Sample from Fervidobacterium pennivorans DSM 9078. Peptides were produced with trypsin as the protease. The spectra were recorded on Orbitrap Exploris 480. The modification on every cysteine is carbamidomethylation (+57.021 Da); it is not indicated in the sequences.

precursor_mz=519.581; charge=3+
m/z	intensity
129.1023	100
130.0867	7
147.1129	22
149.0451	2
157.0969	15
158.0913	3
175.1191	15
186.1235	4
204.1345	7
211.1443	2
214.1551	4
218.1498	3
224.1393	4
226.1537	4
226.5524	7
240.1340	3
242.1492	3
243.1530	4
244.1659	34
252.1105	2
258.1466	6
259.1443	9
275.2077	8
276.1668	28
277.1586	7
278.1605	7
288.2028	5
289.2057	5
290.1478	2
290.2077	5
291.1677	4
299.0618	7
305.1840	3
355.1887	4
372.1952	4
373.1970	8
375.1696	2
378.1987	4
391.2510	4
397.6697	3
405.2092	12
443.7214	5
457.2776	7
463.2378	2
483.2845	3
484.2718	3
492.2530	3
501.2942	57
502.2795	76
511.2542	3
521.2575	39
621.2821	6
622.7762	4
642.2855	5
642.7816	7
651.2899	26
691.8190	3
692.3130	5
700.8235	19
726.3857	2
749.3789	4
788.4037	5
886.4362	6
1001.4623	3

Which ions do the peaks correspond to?
y1 147.1129 | y2 204.1345 | y3 291.1677 | y4 378.1987 | y6 621.2821 | y7 749.3789 | y8 886.4362 | y8++ 443.7214 | y9 1001.4623 | y11++ 622.7762 | y12++ 651.2899 | y13++ 700.8235 | b2 157.0969 | y1-NH3 130.0867 | y2-H2O 186.1235 | y12-H2O++ 642.2855 | y12-NH3++ 642.7816 | y13-H2O++ 691.8190 | y13-NH3++ 692.3130 | a2 129.1023

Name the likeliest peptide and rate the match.
GVVGNEDHKNESSGK
Estimated confidence: very strong

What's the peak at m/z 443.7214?
Peak at m/z 443.7214, assigned y8++: the last 8 residues (HKNESSGK), charge 2+.